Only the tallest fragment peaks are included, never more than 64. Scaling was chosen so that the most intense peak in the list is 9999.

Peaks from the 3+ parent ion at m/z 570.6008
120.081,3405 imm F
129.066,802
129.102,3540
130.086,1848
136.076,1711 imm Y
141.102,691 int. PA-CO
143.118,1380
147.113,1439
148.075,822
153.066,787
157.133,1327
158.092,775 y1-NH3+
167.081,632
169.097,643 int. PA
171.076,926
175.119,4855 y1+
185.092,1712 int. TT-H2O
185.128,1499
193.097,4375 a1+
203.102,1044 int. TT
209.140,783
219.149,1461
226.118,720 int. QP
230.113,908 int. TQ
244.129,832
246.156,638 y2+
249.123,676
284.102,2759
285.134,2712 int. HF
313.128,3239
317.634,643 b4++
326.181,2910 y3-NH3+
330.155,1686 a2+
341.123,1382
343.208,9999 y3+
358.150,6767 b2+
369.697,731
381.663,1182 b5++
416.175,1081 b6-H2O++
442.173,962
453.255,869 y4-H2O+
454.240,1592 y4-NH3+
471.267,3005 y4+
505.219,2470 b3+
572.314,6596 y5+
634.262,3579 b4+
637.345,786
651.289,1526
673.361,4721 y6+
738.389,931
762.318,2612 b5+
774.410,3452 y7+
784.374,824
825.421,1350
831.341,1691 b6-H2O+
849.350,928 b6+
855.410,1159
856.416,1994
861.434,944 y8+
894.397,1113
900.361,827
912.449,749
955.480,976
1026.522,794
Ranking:
* [Carbamidomethyl]-YHFEQSSTTTQPAR 0.50
* YH[Carbamidomethyl]FEQSSTTTQPAR 0.20
* another sequence or form 0.30
Positional isomers that this scan does not fully resolve.

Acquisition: Taxon: Escherichia coli. Proteins were subjected to digestion with trypsin. Instrument and fragmentation method: Q Exactive, HCD.